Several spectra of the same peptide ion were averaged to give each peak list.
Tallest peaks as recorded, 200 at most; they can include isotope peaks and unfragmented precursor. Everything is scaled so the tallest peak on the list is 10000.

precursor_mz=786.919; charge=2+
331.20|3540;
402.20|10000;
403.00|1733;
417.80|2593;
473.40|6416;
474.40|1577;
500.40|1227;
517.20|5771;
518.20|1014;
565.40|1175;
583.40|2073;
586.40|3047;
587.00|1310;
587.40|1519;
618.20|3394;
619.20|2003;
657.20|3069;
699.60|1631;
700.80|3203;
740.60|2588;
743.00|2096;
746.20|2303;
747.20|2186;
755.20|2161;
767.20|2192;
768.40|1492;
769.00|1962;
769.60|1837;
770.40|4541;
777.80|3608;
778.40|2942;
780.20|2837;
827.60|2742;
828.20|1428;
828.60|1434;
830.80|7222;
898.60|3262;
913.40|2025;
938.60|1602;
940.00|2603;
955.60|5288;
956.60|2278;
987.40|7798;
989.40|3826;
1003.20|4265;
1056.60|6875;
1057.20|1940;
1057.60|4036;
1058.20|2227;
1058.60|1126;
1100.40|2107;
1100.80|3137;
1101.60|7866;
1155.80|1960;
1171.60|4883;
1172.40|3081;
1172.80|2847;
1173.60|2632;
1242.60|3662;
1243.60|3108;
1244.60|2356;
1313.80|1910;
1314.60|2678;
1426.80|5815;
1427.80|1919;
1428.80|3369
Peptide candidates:
  (ac)-MDEVTGAQLIAAALK	0.99
Theoretical neutral mass: 1571.8229 Da
Explained intensity: 50%
Bond coverage: 11 of 14
Residues whose order the peaks leave open: M1-E3, A13-L14
Peak labels:
y3 331.20
y4 402.20
y5 473.40
y6 586.40
y7 699.60
y8 827.60
y9 898.60
y10 955.60
y11 1056.60
y12 1155.80
b4 517.20
b5 618.20
b7 746.20
b9 987.40
b10 1100.40
b11 1171.60
b12 1242.60
b14 1426.80
y10-17 938.60
b6-18 657.20
prec-18(2+) 777.80
y5 M+1 474.40
b4 M+1 518.20
y10 M+1 956.60
b11 M+1 1172.40
b12 M+1 1243.60
b14 M+1 1427.80

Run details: The sample comes from Danio rerio. Ions fragmented via CID. Fragment m/z values are accurate only to about 0.5.